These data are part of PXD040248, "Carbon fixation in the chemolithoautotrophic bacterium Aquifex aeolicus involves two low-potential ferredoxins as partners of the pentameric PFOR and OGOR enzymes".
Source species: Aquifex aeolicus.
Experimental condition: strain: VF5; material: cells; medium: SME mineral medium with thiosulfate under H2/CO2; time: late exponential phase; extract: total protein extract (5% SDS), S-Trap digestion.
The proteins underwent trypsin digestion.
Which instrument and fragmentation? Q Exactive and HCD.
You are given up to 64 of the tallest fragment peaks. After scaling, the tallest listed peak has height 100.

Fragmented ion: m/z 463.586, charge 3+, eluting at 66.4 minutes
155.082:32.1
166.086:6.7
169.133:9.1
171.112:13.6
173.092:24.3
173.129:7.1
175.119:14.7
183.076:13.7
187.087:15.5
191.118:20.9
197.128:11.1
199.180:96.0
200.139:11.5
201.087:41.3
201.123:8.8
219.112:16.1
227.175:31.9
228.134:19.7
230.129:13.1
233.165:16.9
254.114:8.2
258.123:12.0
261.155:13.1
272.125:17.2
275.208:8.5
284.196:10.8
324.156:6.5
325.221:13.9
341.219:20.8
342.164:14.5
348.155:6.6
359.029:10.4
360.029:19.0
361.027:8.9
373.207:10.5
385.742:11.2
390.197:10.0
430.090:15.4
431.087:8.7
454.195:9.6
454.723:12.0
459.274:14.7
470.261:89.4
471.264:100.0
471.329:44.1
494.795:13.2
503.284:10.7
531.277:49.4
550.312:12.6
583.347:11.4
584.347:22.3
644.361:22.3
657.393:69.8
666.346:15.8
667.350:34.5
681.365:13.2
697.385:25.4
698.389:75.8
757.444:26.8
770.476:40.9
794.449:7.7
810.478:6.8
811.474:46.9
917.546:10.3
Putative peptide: EAAEAFLGEPVKK
Certainty: 99%
Mods: none
Molecular formula: C63H101N15O20
Cleavages seen: 8 of 12
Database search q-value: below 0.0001
Organism: Aquifex aeolicus
Observed mass: 1387.736 Da
Residues whose order the peaks leave open: E1-A2, G8-E9, P10-V11
Labelled peaks: 173.09 [a2], 183.08 [b2-H2O], 201.09 [b2], 254.11 [b3-H2O], 272.13 [b3], 275.21 [y2], 325.22 [int. PVK], 348.16 [int. EAF], 385.74 [y7++], 454.20 [b5-H2O], 459.27 [y8++], 471.33 [y4], 494.80 [y9++], 550.31 [y10-H2O++], 583.35 [y5-NH3], 657.39 [y6], 770.48 [y7], 917.55 [y8]
Further peaks fit a co-eluting peptide: ILNLPPEK (2+), giving 227.18 [b2], 341.22 [b3], 373.21 [y3], 470.26 [y4], 697.39 [y6], 810.48 [y7]